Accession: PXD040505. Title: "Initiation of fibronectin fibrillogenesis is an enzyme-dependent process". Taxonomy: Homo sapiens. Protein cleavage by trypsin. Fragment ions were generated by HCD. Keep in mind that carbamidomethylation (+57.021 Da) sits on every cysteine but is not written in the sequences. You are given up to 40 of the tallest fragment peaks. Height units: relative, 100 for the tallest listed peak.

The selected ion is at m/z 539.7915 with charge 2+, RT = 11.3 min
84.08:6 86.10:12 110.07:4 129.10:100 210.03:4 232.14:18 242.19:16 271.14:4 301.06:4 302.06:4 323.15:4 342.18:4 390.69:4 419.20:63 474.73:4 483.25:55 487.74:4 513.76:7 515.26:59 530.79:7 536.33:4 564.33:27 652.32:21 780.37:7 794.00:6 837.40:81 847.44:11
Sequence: LKGGAHPGEGR, confident
Mods: none; Elemental formula: C45H75N17O14; Error: +0.5 ppm; Matched intensity: 75%; From protein: Lysyl oxidase homolog 3 (LOXL3, P58215); Location: 309-319; Taxon: Homo sapiens; Neutral mass: 1077.568 Da; Order taken from the database: G4-A5, P7-E9, G10-R11
What each peak is: [(84.08, "K-NH3 immonium"), (86.10, "L/I immonium"), (110.07, "H immonium"), (232.14, "y2"), (242.19, "b2"), (323.15, "GGAH internal"), (390.69, "y8^2"), (419.20, "y9^2"), (474.73, "y10-NH3^2"), (483.25, "y10^2"), (515.26, "y5"), (530.79, "precursor-H2O^2"), (536.33, "a6"), (564.33, "b6"), (652.32, "y6"), (780.37, "y8"), (837.40, "y9"), (847.44, "b9")]